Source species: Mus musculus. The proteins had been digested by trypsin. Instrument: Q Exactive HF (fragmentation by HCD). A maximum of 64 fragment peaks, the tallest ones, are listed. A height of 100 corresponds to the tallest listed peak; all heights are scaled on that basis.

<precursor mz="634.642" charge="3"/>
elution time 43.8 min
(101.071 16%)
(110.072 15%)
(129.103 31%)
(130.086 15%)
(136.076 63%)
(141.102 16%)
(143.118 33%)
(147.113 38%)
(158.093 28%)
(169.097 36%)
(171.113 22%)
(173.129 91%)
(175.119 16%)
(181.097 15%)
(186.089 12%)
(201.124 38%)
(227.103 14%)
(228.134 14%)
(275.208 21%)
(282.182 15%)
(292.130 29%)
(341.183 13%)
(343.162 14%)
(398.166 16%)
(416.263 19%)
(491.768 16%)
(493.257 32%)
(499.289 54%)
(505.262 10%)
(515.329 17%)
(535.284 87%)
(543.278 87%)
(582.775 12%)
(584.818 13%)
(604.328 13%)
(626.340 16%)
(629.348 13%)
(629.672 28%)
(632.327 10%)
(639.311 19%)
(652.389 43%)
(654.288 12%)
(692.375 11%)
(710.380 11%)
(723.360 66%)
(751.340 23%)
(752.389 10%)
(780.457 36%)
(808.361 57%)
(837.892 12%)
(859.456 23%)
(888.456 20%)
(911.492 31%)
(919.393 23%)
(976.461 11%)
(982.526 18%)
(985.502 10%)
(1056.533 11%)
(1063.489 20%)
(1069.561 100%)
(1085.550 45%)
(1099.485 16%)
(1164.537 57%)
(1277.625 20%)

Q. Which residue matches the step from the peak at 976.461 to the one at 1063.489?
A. A residue mass of 87.032, that of serine (S), matches the observed gap of 87.028.

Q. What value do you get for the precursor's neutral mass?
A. The m/z less the proton mass (1.00728), all multiplied by 3, is 1900.904 Da.

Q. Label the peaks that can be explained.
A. {"y_1 +K": 147.113, "y_2 +K": 275.208, "y_4 +DD": 505.262, "y_5 +V": 604.328, "y_8 +DQE": 976.461, "y_9 +S": 1063.489, "y_10 +T": 1164.537, "y_10^2+": 582.775, "y_11 +I": 1277.625, "y_11^2+": 639.311, "y_13^2+ +PA": 723.360, "y_15^2+ +DN": 837.892, "b_3 +GGI": 228.134, "b_4 +D": 343.162, "y_1-H2O": 129.103, "y_1-NH3": 130.086, "imm(Q)": 101.071}

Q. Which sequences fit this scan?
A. GGIDNPAITSDQEVDDKK [0.99]
Likely interfering peptide: TVSAMQHVLQR, charge 2, m/z 635.34; its peaks: y_1 175.119, b_2 201.124, y_3 416.263, y_4 515.329, y_5 652.389, y_7 911.492, y_8 982.526, y_9 1069.561